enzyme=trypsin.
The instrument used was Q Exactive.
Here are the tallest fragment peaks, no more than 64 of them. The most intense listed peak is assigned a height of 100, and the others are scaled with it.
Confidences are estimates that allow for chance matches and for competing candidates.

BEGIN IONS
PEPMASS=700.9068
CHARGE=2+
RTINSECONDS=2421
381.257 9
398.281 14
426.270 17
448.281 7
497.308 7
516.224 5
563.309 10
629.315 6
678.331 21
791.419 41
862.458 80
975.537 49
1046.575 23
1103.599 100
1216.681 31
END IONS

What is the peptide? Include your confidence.
#1 LALGALALDDTLSK (high)

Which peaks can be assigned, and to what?
b5 = 426.270; y4 = 448.281; y5 = 563.309; y6 = 678.331; y7 = 791.419; y8 = 862.458; y9 = 975.537; y10 = 1046.575; y11 = 1103.599; y12 = 1216.681

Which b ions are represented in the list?
b5.